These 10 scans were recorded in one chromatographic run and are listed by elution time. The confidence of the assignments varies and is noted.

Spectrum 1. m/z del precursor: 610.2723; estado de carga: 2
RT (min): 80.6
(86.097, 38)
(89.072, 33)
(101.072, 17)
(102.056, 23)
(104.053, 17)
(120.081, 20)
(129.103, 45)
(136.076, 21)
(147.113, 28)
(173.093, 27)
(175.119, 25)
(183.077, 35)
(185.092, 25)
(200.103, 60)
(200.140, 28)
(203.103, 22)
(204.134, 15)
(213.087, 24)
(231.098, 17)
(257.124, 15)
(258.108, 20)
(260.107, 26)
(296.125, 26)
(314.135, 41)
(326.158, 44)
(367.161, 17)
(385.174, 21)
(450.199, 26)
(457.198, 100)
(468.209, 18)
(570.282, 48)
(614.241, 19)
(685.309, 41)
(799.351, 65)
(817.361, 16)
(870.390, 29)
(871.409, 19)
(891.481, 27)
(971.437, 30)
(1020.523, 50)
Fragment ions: y1 +R (175.119), y6 (817.361), b2 +ET (231.098), y3-H2O (457.198), y4-H2O (570.282), y5-H2O (685.309), y6-H2O (799.351), y7-H2O (870.390), y8-H2O (971.437), b2-H2O (213.087), b3-H2O (314.135), b4-H2O (385.174), b6-H2O (614.241), a1 (102.056), a2 (203.103), imm L/I (86.097), imm M (104.053)
Top hit: ETTANDLM(diox)HR (40%)
Precursor neutral mass: 1218.530 Da

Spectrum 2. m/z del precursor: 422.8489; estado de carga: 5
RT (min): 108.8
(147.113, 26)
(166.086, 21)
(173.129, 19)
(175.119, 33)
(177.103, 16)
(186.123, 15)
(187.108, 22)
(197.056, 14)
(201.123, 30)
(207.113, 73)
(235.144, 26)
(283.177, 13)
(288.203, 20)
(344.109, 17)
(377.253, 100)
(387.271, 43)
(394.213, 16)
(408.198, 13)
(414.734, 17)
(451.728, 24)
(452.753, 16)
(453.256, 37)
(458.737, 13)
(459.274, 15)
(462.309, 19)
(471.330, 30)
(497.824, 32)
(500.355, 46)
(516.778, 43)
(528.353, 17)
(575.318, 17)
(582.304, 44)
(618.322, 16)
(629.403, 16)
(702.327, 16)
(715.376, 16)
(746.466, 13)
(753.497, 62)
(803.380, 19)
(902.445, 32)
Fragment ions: y1 +K (147.113), y4 +PVK (471.330), y6 +PK(cam) (753.497), y6++ (377.253), y8++ +GI (462.309), y9++ +A (497.824), b2 +VT (201.123), b7++ (394.213), b8 +D (902.445), b8++ (451.728), a2 (173.129)
Top hit: VTKEESIDLTAGIPK(cam)PVKK (20%) / VTKEESIDLTAGIPKPVK(cam)K (15%)
Localization is not certain.
Precursor neutral mass: 2109.208 Da

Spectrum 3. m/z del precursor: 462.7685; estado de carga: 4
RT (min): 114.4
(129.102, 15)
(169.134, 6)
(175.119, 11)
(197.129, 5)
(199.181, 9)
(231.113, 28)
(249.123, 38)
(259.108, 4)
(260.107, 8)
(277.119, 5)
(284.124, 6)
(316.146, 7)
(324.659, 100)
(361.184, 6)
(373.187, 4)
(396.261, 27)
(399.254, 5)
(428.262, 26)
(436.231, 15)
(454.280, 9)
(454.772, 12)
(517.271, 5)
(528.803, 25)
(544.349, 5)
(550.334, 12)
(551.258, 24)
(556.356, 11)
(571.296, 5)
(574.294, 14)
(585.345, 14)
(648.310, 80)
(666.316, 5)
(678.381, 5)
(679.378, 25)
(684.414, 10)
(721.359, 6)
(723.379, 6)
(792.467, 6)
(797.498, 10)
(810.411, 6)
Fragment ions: y1 +R (175.119), y4 +PVG (428.262), y5 +K (556.356), y6 +Q (684.414), y7 +L (797.498), y7++ (399.254), y9++ +MQ (528.803), y10++ +L (585.345), y12++ +GE (678.381), b4 (396.261), b6 +PG (550.334), b7 +E (679.378), b8 +L (792.467), y8-NH3++ (454.772), PGE internal (284.124)
Top hit: KPVAPGELMQLQKPVGR (99%)
Theoretical neutral mass: 1847.0451 Da
Precursor neutral mass: 1847.045 Da

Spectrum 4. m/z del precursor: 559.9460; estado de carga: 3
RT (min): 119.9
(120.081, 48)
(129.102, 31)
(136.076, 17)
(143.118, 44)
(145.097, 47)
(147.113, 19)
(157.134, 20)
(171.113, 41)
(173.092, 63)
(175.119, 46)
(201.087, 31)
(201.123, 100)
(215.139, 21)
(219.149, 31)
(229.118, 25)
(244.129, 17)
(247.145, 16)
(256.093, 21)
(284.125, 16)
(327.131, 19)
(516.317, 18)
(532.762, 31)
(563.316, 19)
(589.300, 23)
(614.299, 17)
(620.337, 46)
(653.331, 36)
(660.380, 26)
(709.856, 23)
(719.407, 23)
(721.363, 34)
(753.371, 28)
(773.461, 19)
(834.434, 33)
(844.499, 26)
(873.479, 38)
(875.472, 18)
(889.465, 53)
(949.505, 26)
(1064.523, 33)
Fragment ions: y1 +R (175.119), y5 (614.299), y9++ (532.762), y10++ +I (589.300), y12++ +GA (653.331), y14++ +AE (753.371), b2 +TA (173.092), b3 +A (244.129), b11 (1064.523), a2 (145.097), imm Y (136.076)
Top hit: TAAEGAISSYIH(cam)TGSR (35%)
Precursor neutral mass: 1676.816 Da

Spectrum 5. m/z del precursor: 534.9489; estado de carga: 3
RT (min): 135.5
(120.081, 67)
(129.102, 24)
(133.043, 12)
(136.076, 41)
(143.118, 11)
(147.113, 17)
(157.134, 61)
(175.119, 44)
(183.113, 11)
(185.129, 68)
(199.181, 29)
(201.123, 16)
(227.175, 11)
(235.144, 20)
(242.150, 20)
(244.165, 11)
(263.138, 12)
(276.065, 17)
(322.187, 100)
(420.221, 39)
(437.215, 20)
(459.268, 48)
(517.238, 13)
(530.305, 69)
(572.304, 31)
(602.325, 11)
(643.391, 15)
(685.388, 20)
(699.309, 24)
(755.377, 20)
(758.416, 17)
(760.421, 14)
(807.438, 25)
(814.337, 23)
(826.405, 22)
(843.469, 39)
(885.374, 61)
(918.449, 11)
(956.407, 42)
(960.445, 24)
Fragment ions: y1 +R (175.119), y4 +GQV (459.268), y5 +A (530.305), y6 +L (643.391), y7 +D (758.416), y8 +C(cam) (918.449), b5 (572.304), b6 +I (685.388), b8 +C(cam)D (960.445), LAG internal (242.150), imm C(cam) (133.043)
Top hit: ATK(cam)DVIC(cam)DLAGQVR (40%) / (cam)-ATKDVIC(cam)DLAGQVR (25%) / ATKD(cam)VIC(cam)DLAGQVR (10%)
Localization is not certain.
Precursor neutral mass: 1601.825 Da

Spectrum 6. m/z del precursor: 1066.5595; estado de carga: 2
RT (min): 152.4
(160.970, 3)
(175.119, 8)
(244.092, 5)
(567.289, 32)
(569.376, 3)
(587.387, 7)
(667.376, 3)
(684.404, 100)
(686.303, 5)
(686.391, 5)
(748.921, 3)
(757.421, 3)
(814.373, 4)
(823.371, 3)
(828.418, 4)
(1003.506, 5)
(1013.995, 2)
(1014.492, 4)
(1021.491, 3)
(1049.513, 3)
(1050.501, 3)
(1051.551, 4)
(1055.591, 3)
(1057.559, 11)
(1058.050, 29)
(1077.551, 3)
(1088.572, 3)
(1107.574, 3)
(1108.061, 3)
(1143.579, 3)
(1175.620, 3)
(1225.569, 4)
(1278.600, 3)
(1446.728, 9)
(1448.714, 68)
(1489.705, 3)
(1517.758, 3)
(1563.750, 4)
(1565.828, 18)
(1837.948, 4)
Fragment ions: y1 +R (175.119), y5 (567.289), y12 (1278.600), y14 +GL (1448.714), y15 +N(deam) (1563.750), b5 (569.376), b6 +N(deam) (684.404), b10 (1055.591), b15 (1565.828), b6-NH3 (667.376), prec-H2O++ (1057.559), prec-NH3++ (1058.050)
Top hit: RLLVSN(deam)GLNSPGQLDSASFR (90%)
Theoretical neutral mass: 2131.1022 Da
Precursor neutral mass: 2131.104 Da

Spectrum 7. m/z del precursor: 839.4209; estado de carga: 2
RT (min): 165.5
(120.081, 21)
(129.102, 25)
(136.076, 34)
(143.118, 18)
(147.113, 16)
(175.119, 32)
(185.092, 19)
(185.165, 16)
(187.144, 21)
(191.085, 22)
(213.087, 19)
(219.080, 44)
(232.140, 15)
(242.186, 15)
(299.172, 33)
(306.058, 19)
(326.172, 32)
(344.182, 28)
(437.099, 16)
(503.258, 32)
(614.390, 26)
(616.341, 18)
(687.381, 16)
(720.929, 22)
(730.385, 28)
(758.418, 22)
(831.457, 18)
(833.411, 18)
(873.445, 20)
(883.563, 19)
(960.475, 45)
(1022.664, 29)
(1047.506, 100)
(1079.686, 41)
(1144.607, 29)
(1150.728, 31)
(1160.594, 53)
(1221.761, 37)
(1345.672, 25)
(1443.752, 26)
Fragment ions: y1 +R (175.119), y5 (503.258), y6 +L (616.341), y7 +A (687.381), y8 +A (758.418), y9 +D (873.445), y10 +S (960.475), y11 +S (1047.506), y12 +L (1160.594), y14 +GQ (1345.672), b2 +SM (219.080), a2 (191.085), LGQ internal (299.172)
Top hit: SMLGQLSSDAALGEAAR with an M+1 precursor (99%)
Theoretical neutral mass: 1675.8199 Da
Precursor neutral mass: 1676.827 Da (M+1 peak)

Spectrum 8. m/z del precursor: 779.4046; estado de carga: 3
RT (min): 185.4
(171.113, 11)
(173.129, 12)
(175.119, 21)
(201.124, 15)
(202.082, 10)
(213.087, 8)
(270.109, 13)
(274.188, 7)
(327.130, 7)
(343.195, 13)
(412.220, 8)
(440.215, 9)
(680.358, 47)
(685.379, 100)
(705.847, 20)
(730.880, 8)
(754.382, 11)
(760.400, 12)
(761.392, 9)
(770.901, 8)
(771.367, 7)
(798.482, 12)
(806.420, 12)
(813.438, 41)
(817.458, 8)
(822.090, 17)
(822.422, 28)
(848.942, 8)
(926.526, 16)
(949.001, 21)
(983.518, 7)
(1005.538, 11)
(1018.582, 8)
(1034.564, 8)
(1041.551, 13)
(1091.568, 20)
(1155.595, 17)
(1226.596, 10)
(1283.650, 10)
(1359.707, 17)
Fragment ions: -
Top hit: none found
Precursor neutral mass: 2335.192 Da

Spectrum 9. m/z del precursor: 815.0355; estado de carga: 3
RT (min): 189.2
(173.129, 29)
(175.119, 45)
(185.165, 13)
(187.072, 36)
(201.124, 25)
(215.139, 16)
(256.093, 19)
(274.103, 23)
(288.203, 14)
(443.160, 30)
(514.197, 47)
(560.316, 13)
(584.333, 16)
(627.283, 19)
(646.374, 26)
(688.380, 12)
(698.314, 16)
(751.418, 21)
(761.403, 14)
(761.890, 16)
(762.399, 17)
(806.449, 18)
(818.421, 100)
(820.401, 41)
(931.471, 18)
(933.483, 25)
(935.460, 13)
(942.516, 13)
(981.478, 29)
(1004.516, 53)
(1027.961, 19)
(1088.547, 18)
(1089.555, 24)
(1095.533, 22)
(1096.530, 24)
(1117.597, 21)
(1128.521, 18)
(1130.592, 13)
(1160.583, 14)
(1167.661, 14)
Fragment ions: y1 +R (175.119), y2 +L (288.203), y5 +C(cam)VV (646.374), y6 +D (761.403), y7 +G (818.421), y8 +Y (981.478), y9 +N (1095.533), y17++ (1027.961), b2 +GE (187.072), b3 +S (274.103), b3-H2O (256.093), y9 13C (1096.530)
Top hit: GESLEDVAHM(ox)FNNYGDC(cam)VVLR with an M+2 precursor (95%)
Theoretical neutral mass: 2440.0787 Da
Precursor neutral mass: 2442.085 Da (M+2 peak)

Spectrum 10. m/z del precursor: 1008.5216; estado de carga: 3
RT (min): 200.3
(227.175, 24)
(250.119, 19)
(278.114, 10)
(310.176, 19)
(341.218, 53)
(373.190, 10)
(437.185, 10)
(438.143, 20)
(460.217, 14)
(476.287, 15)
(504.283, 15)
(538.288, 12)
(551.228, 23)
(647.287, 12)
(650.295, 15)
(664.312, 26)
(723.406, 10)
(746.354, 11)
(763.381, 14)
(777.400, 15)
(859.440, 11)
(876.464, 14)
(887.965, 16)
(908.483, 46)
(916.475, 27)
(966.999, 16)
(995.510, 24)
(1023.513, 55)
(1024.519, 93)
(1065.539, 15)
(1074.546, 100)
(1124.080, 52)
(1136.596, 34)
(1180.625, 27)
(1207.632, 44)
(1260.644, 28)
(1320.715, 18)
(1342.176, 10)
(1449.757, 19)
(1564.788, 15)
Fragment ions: y2 +YK (310.176), y4 +EV (538.288), y8 (1023.513), y9 +I (1136.596), y10 +A (1207.632), y11 +L (1320.715), y12 +E (1449.757), y13 +D (1564.788), y15++ +PL (887.965), y16++ +G (916.475), y17++ +T (966.999), y18++ +G (995.510), y20++ +TG (1074.546), y21++ +V (1124.080), y22++ +L (1180.625), y23++ +C(cam) (1260.644), y24++ +Y (1342.176), b2 +LI (227.175), b3 +N (341.218), b4 +Y (504.283), b5 +C(cam) (664.312), b6 +L (777.400), b7 +V (876.464), y20-H2O++ (1065.539), b5-NH3 (647.287), b7-NH3 (859.440), a4 (476.287), NY-CO internal (250.119), NY internal (278.114), C(cam)LV internal (373.190), YC(cam)L internal (437.185), NYC(cam) internal (438.143), INYC(cam) internal (551.228)
Top hit: LINYC(cam)LVTGGTGPLDELAINGQK(cm)EVYK (70%)
Precursor neutral mass: 3022.543 Da

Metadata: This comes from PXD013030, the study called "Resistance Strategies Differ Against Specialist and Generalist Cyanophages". Recorded for this sample: organism: Synechococcus; treatment: cyanophage infection. Proteins were proteolysed with trypsin. Instrument and fragmentation method: Q Exactive, HCD.